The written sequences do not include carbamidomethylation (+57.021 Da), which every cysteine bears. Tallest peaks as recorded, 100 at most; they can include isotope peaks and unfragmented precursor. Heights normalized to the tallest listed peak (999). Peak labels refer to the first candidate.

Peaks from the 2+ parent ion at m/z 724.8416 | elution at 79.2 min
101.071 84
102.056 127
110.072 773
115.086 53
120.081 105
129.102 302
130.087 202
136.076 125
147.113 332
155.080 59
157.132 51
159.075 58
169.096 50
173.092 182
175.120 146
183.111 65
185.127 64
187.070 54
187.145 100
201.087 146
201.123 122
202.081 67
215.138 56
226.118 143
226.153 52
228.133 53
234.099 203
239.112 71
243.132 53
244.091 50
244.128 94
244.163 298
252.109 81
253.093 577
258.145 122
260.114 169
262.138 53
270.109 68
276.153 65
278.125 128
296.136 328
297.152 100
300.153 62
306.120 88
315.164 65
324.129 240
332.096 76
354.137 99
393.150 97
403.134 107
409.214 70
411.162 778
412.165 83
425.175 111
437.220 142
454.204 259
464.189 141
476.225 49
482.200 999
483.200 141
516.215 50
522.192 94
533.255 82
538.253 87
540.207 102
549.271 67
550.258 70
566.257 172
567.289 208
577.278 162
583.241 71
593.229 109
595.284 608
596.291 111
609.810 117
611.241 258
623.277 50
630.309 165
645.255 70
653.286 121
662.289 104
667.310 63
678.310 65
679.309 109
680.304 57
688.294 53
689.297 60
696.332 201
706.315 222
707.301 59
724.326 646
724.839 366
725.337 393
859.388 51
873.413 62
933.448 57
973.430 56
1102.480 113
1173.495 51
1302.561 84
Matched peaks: 102.056 [Imm-E], 129.102 [y1-H2O+], 130.087 [y1-NH3+], 147.113 [y1+], 258.145 [y2-H2O+], 276.153 [y2+], 476.225 [y4+], 609.810 [y10++], 667.310 [y11++], 724.839 [precursor++], 725.337 [precursor++ 13C], 859.388 [b7+], 973.430 [b8+], 1102.480 [b9+], 1173.495 [b10+], 1302.561 [b11+]
Interpretation: DDIERMVNEAEK (prob. 90%)
PTMs: none | Molecular formula: C58H97N17O24S | Theoretical neutral mass: 1447.6613 Da | Intensity explained: 16% | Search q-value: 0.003 | Protein match: Heat shock protein hsp-1 (hsp-1, P09446) | Species: Caenorhabditis elegans | Measured neutral mass: 1447.669 Da

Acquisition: Organisms in this study: Caenorhabditis elegans and Homo sapiens. Enzymatic digestion was performed using trypsin. Instrument and fragmentation method: Q Exactive HF, HCD.